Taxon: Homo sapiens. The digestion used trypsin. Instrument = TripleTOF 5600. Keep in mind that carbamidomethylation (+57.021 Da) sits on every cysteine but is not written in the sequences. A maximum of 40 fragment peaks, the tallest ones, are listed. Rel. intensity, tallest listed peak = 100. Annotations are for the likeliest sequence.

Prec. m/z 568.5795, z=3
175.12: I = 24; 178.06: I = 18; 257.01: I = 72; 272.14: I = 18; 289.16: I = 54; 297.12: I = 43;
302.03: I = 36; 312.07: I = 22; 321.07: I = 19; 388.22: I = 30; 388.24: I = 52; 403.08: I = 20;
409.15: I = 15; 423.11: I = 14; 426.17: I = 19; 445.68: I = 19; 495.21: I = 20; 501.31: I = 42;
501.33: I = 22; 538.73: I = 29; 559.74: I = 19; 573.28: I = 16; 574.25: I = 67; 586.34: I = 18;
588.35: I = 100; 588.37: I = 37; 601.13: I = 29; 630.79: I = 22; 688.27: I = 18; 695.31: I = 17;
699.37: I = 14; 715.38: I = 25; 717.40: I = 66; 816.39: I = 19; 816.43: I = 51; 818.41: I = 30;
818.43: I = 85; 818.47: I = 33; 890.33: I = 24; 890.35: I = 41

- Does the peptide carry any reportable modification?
  No, none to report.

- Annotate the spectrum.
  175.12: y1
688.27: y5
890.35: y7
445.68: y7++
495.21: y8++
538.73: y9++
574.25: y10++
630.79: y11++
695.31: y12++
297.12: b3-H2O
426.17: b4-H2O

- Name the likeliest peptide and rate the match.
  EGQEIASVSDDHTCR [99%]

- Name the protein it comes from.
  Nucleoporin Nup37 (NUP37, Q8NFH4), residues 136 to 150.

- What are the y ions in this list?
  y1, y5, y7, y8, y9, y10, y11 and y12.